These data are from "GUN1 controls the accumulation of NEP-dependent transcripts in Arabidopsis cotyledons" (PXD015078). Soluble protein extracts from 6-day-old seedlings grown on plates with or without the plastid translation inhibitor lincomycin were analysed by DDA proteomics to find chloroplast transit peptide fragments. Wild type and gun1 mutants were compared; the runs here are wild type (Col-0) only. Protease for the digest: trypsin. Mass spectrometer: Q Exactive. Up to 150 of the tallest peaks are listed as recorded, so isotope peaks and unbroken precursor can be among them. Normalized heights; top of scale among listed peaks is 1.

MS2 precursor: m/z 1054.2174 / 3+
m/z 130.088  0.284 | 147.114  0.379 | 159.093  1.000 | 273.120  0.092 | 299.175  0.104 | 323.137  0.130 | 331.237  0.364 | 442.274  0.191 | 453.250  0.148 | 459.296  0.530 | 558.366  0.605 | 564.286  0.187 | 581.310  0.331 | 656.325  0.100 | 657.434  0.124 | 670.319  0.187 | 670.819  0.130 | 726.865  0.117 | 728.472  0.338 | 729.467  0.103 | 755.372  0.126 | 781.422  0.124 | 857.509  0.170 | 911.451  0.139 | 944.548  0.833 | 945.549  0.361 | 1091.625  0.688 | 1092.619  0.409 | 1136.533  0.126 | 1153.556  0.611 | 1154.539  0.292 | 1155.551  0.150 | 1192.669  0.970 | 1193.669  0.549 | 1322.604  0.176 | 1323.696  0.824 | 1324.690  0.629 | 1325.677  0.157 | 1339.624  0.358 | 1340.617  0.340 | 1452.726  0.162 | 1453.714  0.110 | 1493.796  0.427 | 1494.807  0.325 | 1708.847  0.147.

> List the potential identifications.
* NGPALQSIEDQWLGSAGLMTFSEAVVQAIK, 0.90

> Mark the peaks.
147.114 y1
331.237 y3
459.296 y4
558.366 y5
657.434 y6
728.472 y7
857.509 y8
944.548 y9
1091.625 y10
1192.669 y11
1323.696 y12
1493.796 y14
453.250 b5
581.310 b6
781.422 b8
1153.556 b11
1339.624 b12
1452.726 b13
130.088 y1-NH3
442.274 y4-NH3
323.137 b4-NH3
564.286 b6-NH3
1136.533 b11-NH3
1322.604 b12-NH3
273.120 internal-GSAG
299.175 internal-VQA
159.093 Imm-W
945.549 y9 isotope
1092.619 y10 isotope
1193.669 y11 isotope
1324.690 y12 isotope
1340.617 b12 isotope
1494.807 y14 isotope

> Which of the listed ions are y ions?
y1, y3, y4, y5, y6, y7, y8, y9, y10, y11, y12 and y14.